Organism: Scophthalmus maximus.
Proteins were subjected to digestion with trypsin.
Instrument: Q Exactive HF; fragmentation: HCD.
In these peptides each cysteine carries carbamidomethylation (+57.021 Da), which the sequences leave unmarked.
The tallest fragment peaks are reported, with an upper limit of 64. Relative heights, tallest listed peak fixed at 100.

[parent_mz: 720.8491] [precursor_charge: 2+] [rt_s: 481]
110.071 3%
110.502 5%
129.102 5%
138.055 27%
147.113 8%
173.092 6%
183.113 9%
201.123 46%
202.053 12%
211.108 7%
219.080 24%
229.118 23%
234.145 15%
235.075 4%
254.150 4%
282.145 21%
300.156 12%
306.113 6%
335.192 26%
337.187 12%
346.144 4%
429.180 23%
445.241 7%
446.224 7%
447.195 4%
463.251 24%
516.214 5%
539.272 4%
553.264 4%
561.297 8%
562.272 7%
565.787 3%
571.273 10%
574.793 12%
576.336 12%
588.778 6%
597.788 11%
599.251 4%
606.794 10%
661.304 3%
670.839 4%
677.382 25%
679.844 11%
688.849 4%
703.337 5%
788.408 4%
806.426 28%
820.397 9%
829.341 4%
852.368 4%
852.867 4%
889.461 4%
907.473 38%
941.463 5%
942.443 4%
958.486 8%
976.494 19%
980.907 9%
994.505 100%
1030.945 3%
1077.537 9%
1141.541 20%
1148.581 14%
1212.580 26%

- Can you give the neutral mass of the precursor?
  In daltons, 1439.684, from (m/z − 1.00728) × 2.

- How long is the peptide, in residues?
  Peptide length = 13 residues.

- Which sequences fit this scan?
  EVAM[Oxidation]STETIQTSK
Estimated confidence: 99%

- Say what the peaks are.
  y1-H2O: 129.10
y1: 147.11
a2: 201.12
b2-H2O: 211.11
int AM[Oxidation]: 219.08
b2: 229.12
y2: 234.15
int M[Oxidation]S: 235.08
b3-H2O: 282.15
b3: 300.16
int AM[Oxidation]S: 306.11
y3: 335.19
b4-H2O: 429.18
y4-H2O: 445.24
y4-NH3: 446.22
b4: 447.20
y4: 463.25
b5-H2O: 516.21
y10-CH4SO(2+): 539.27
y10-H2O(2+): 562.27
y10(2+): 571.27
y11-CH4SO(2+): 574.79
y5: 576.34
y11-H2O(2+): 597.79
y11(2+): 606.79
y6: 677.38
prec-CH4SO(2+): 688.85
y7-H2O: 788.41
y7: 806.43
y8-H2O: 889.46
y8: 907.47
y9-H2O: 976.49
y9: 994.51
y10-CH4SO: 1077.54
y10: 1141.54
y11-CH4SO: 1148.58
y11: 1212.58

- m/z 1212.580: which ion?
  m/z 1212.580 is due to y11, that is, the last 11 residues (AMSTETIQTSK), charge 1+.

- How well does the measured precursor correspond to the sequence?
  The mass error is +1.6 ppm, as the calculated m/z is 720.8480.

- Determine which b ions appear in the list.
  b2, b3 and b4.